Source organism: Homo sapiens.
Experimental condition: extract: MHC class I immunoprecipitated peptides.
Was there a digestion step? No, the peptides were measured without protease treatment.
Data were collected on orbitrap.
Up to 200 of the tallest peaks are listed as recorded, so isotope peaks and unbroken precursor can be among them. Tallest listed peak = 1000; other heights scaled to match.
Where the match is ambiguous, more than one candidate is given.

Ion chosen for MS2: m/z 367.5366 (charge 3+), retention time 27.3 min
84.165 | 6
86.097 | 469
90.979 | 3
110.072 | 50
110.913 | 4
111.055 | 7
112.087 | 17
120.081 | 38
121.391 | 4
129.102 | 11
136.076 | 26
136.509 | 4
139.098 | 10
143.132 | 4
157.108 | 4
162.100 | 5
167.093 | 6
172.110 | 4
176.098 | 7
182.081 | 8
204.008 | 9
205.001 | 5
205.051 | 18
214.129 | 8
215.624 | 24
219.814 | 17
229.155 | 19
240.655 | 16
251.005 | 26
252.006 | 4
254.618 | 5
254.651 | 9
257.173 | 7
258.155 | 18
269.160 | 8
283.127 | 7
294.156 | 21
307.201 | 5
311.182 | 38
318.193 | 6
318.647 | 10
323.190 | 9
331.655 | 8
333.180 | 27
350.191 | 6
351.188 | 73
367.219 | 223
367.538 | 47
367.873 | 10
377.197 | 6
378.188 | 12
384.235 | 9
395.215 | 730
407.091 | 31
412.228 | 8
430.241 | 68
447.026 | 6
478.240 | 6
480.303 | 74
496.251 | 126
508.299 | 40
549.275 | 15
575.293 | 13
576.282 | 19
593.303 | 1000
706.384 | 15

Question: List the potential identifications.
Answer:
- RTHLPGRTY (confidence 0.99)

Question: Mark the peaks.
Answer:
- y5, 593.30
- b3, 395.22
- immonium L/I, 86.10
- y4, 496.25
- a4, 480.30
- immonium H, 110.07
- p^3, 367.54
- b4, 508.30
- internal PGR, 311.18
- immonium Y, 136.08
- y5-17, 576.28
- b2, 258.16
- immonium R-17, 112.09
- y6, 706.38
- y5-18, 575.29
- b3-17, 378.19
- p^3 isotope, 367.87
- b4^2, 254.65
- y1, 182.08
- internal PGRT, 412.23
- internal GR, 214.13
- y2, 283.13
- y4-18, 478.24

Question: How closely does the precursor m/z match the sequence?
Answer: Error -0.6 ppm vs. calculated m/z 367.5368.

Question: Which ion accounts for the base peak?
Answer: The ion at m/z 593.303 is y5, corresponding to the last 5 residues (PGRTY), charge 1+.

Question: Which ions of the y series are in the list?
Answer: y1, y2, y4, y5 and y6.